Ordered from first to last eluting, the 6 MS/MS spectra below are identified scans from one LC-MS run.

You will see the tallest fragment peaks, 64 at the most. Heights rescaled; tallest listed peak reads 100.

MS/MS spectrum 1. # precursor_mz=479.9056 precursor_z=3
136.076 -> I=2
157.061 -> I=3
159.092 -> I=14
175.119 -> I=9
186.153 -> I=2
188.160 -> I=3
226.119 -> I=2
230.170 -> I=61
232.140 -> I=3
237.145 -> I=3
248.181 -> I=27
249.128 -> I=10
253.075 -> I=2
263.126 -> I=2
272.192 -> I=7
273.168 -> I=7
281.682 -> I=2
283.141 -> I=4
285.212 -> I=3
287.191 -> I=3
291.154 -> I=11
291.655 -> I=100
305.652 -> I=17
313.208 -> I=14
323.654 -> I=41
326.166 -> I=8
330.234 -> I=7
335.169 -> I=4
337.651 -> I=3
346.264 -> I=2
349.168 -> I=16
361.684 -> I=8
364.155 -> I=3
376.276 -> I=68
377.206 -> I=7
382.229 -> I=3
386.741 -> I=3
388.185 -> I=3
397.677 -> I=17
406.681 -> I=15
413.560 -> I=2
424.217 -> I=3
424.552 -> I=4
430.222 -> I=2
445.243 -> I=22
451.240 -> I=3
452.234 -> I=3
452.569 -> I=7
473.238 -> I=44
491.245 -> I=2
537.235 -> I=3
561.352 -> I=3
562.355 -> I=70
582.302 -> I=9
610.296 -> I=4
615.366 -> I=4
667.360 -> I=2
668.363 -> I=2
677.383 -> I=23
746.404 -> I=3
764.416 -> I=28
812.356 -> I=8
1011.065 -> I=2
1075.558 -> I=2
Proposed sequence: [+229.1629]-M[+15.9949]C[+57.0215]HSDWK[+229.1629]
Match confidence: secure
Alternative assignments: none
Error: +0.2 ppm | Matched intensity: 45% | Cleavages seen: 6 of 6 | Observed mass: 1436.695 Da | Order taken from the database: none
Fragment ions: y2 at 562.36, y1 at 376.28, intact tag at 230.17, b2-CH4SO at 473.24, y4 at 764.42, y3 at 677.38, immonium W at 159.09, b5-CH4SO at 812.36, y2-NH3^2 at 273.17, b1 at 377.21, b3-CH4SO at 610.30, b2 at 537.24, b3^2 at 337.65, y5^2 at 451.24, y4-H2O at 746.40, y2^2 at 281.68

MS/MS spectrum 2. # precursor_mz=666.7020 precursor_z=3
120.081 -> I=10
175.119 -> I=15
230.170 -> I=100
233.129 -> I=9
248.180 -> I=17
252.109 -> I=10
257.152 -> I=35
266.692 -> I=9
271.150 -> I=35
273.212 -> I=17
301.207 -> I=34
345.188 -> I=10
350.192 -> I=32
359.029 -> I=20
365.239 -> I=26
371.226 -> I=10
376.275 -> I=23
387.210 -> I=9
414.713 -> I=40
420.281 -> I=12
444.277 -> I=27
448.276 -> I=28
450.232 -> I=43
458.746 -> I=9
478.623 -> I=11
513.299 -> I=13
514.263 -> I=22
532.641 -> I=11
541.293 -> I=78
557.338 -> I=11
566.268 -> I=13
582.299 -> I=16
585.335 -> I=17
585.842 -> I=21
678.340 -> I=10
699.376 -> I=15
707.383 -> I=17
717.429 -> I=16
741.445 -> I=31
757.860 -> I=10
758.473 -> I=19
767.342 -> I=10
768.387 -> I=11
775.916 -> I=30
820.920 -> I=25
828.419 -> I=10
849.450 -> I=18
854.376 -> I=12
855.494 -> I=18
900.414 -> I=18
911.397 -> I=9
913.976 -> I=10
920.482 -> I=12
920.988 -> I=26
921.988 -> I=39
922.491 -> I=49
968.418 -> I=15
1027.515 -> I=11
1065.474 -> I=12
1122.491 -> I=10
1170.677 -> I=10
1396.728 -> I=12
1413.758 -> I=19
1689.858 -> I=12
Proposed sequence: [+229.1629]-AFHNEAQVNPERK[+229.1629]
Match confidence: secure
Alternative assignments: none
Error: -0.3 ppm | Matched intensity: 49% | Cleavages seen: 10 of 12 | Observed mass: 1997.084 Da | Order taken from the database: V8-N9, P10-E11
Fragment ions: intact tag at 230.17, b6^2 at 450.23, b5^2 at 414.71, b1 at 301.21, b4^2 at 350.19, y4-NH3 at 741.45, y11^2 at 775.92, b2 at 448.28, y1 at 376.28, b7^2 at 514.26, y8^2 at 585.84, y4 at 758.47, y10 at 1413.76, y5-NH3 at 855.49, y12^2 at 849.45, y10^2 at 707.38, a1 at 273.21, b3 at 585.34, b4 at 699.38, a2 at 420.28, y10-NH3 at 1396.73, a3 at 557.34, b7 at 1027.52, y4-NH3^2 at 371.23, y8 at 1170.68, int HN at 252.11, immonium F at 120.08, b5 at 828.42, y2^2 at 266.69

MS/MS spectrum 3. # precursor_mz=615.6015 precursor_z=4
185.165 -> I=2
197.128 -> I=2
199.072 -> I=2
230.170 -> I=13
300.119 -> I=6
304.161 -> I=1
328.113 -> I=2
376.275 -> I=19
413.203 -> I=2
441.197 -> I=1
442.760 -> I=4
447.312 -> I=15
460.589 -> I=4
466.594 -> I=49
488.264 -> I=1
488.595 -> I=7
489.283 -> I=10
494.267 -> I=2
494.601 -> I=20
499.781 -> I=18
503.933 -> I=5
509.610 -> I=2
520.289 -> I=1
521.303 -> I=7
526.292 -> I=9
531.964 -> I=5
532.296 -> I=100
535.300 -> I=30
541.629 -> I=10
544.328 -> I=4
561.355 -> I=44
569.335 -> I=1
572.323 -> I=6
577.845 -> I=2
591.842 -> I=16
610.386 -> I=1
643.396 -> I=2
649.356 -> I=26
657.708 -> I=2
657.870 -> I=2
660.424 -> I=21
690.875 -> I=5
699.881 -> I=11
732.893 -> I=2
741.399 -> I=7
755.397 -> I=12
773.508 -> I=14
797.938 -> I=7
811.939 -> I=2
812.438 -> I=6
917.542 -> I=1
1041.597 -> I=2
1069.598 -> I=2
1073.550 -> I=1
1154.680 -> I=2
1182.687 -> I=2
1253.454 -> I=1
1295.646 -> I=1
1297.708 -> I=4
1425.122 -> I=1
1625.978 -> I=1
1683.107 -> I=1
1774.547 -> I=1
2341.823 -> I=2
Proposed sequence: [+229.1629]-RLQEQNAIDM[+15.9949]EIIVNAK[+229.1629]
Match confidence: probable
Alternative assignments: none
Error: +6.1 ppm | Matched intensity: 44% | Cleavages seen: 10 of 16 | Observed mass: 2458.377 Da | Order taken from the database: R1-Q5, M10-I12
Fragment ions: y3 at 561.36, b7^2 at 535.30, b9^2 at 649.36, y4 at 660.42, y1 at 376.28, b6^2 at 499.78, b8^2 at 591.84, y2 at 447.31, y5 at 773.51, intact tag at 230.17, b7-H2O^2 at 526.29, y3-NH3 at 544.33, b5^2 at 442.76, b9 at 1297.71, b8 at 1182.69, a8 at 1154.68, b7 at 1069.60, y4-NH3 at 643.40, a7 at 1041.60, b3-NH3 at 610.39

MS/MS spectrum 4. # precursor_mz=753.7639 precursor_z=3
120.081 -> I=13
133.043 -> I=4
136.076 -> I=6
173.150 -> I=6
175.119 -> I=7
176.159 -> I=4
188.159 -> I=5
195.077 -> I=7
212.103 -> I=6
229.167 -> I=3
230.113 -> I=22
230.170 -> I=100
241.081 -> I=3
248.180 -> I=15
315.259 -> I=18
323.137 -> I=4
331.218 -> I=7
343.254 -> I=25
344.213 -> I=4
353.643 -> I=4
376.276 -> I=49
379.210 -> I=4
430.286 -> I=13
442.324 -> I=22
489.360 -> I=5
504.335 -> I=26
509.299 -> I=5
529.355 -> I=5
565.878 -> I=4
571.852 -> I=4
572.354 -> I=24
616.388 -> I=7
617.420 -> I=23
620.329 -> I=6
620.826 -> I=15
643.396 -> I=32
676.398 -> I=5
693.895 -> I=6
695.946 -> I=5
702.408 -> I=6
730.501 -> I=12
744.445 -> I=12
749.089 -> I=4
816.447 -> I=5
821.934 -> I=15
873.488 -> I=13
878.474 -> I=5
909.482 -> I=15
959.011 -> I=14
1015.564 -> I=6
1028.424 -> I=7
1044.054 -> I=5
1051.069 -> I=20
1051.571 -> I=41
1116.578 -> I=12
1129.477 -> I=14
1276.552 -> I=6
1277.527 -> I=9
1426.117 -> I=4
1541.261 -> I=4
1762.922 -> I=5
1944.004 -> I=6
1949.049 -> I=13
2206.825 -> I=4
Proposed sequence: [+229.1629]-LVSSQEQDREQLIQK[+229.1629]
Match confidence: secure
Alternative assignments: none
Error: +2.8 ppm | Matched intensity: 52% | Cleavages seen: 11 of 14 | Observed mass: 2258.270 Da | Order taken from the database: Q7-D8, R9-Q11
Fragment ions: intact tag at 230.17, y1 at 376.28, y2 at 504.34, b1 at 343.25, y7^2 at 572.35, y3 at 617.42, b2 at 442.32, a1 at 315.26, y13^2 at 909.48, b12^2 at 821.93, y14^2 at 959.01, b6 at 873.49, y4 at 730.50, b8 at 1116.58, b5 at 744.45, b4 at 616.39, y9^2 at 693.90, b3 at 529.36, b13^2 at 878.47

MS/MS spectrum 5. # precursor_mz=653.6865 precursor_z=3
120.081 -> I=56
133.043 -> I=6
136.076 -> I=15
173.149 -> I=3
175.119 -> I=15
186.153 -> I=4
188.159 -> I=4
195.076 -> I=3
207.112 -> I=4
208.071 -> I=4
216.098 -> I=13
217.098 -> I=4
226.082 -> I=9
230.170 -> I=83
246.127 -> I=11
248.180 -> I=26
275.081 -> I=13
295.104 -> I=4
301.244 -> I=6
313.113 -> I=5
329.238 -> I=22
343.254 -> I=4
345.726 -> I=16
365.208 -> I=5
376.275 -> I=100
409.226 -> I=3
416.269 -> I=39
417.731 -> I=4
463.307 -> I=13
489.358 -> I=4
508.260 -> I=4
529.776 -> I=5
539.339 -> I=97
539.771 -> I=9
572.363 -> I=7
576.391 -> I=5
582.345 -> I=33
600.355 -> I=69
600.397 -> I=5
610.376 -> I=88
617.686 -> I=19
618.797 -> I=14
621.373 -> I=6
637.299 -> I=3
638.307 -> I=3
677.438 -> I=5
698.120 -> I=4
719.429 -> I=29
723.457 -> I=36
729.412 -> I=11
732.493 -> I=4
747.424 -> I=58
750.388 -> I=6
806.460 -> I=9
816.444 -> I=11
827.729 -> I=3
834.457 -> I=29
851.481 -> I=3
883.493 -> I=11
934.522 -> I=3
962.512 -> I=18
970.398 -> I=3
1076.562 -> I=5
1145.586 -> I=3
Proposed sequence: [+229.1629]-VSPSFSQNC[+57.0215]LAYK[+229.1629]
Match confidence: secure
Alternative assignments: none
Error: +2.0 ppm | Matched intensity: 78% | Cleavages seen: 11 of 12 | Observed mass: 1958.038 Da | Order taken from the database: P3-S4
Fragment ions: y1 at 376.28, y2 at 539.34, y3 at 610.38, intact tag at 230.17, b4 at 600.36, b5 at 747.42, immonium F at 120.08, b2 at 416.27, y4 at 723.46, b4-H2O at 582.35, a5 at 719.43, b6 at 834.46, b1 at 329.24, b7 at 962.51, immonium Y at 136.08, int SQ at 216.10, int NC[+57.0215] at 275.08, b5-H2O at 729.41, b6-H2O at 816.44, y5 at 883.49, a6 at 806.46, a4 at 572.36, a1 at 301.24, immonium C(cam) at 133.04, b8 at 1076.56, a7 at 934.52

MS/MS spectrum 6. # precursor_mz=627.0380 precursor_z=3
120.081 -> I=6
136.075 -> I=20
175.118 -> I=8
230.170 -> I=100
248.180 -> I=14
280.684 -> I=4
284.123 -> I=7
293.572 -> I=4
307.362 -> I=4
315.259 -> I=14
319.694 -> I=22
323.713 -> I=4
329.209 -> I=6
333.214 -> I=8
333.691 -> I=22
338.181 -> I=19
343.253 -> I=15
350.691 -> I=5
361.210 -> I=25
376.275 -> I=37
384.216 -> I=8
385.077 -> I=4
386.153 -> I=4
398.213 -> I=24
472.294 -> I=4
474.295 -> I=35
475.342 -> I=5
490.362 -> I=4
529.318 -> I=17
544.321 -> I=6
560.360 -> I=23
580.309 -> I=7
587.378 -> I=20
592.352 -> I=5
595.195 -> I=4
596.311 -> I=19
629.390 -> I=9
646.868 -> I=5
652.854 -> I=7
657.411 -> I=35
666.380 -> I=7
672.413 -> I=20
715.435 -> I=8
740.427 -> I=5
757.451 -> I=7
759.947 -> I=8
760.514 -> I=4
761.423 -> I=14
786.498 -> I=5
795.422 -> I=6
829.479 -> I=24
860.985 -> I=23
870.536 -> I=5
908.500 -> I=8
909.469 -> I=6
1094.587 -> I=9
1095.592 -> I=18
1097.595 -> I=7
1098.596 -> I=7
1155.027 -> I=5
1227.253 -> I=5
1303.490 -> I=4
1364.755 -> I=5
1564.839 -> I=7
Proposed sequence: [+229.1629]-MLLQNYLQNRK[+229.1629]
Match confidence: secure
Alternative assignments: none
Error: +0.3 ppm | Matched intensity: 39% | Cleavages seen: 7 of 10 | Observed mass: 1878.092 Da | Order taken from the database: Y6-Q8, N9-R10
Fragment ions: intact tag at 230.17, y1 at 376.28, b2 at 474.30, b1 at 361.21, b5 at 829.48, immonium Y at 136.08, b3 at 587.38, y3-NH3 at 629.39, b4 at 715.44, y10^2 at 759.95, a1 at 333.21, y4-NH3 at 757.45, y5-NH3 at 870.54, y8^2 at 646.87, y3^2 at 323.71

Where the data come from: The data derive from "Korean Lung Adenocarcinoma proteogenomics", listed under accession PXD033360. Taxonomy: Homo sapiens. Sample conditions: material: lung tissue; clinical group: never-smoker lung adenocarcinoma without EGFR or ALK alteration; extract: tryptic peptides, high-pH reversed-phase fraction, global proteome; fraction: 12. The protease here was trypsin. Instrument: Q Exactive (fragmentation by HCD).